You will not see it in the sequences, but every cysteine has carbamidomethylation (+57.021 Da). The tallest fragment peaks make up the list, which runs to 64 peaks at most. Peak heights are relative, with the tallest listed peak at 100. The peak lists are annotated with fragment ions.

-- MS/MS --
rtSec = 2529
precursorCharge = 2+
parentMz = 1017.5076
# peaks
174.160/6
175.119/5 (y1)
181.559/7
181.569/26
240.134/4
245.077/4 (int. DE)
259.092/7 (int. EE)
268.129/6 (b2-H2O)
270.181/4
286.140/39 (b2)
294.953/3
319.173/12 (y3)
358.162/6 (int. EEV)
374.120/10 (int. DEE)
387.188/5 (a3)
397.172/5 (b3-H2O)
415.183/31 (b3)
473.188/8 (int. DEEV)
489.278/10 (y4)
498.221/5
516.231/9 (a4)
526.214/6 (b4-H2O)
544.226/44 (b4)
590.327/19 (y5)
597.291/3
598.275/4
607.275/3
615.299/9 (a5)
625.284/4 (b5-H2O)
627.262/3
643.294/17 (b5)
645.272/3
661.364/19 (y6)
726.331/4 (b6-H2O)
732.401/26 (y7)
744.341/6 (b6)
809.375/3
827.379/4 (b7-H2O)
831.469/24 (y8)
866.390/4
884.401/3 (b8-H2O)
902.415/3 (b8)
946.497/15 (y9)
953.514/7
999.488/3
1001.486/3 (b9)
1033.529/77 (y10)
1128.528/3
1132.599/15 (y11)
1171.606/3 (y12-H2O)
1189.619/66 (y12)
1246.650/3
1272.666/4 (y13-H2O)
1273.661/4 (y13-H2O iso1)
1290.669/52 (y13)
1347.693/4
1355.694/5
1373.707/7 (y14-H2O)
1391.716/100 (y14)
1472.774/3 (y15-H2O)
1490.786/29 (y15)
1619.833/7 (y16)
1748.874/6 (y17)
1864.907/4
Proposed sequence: K[Acetyl]DEEVTTGVSDVAATK[Acetyl]GSR, 90%
Theoretical neutral mass: 2032.9913 Da | Explained intensity: 88% | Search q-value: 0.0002 | Protein: Ribosomal RNA-processing protein 12 (RRP12, Q12754) | Measured neutral mass: 2033.001 Da | Stretches of unproven order: K1-D2, G17-S18

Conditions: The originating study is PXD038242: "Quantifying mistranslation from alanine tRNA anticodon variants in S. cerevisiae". The sample material stems from Saccharomyces cerevisiae. Experimental condition: material: cells; medium: medium lacking leucine and uracil. The protein sample was treated with trypsin for digestion. The instrument was Orbitrap Eclipse, and the fragmentation method was HCD.